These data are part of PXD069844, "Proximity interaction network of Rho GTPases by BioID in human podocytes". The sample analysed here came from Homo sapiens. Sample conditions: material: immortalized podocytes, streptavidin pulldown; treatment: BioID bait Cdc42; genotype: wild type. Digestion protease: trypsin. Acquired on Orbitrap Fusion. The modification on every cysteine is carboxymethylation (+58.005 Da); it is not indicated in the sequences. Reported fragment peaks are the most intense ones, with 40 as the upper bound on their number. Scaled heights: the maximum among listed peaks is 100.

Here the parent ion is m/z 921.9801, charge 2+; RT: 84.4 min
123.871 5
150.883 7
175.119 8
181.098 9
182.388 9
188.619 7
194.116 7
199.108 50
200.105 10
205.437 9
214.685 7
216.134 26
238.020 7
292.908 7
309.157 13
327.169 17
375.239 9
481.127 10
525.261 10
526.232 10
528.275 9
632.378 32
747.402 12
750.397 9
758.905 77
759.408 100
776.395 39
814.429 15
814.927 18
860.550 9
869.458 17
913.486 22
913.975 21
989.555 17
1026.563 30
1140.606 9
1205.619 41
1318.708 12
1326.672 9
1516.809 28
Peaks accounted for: 175.119 is y1 +R, 375.239 is y3 +TV, 632.378 is y6 +GTV, 747.402 is y7 +D, 989.555 is y9 +NK, 1205.619 is y11 +TD, 1318.708 is y12 +I, 1516.809 is y14 +PT, 758.905 is y14^2, 199.108 is b2 +(+27.99)-VA, 327.169 is b3 +Q, 525.261 is b5 +PT, 750.397 is y14-17^2, 814.429 is y15-17^2, 181.098 is b2-18, 309.157 is b3-18, 776.395 is b15-18^2, 913.486 is precursor-17^2, 200.105 is int(AQ), 759.408 is y14^2+i, 814.927 is y15-17^2+i
Ranking:
  (+27.99)-VAQPTITDNKDGTVTVR: favoured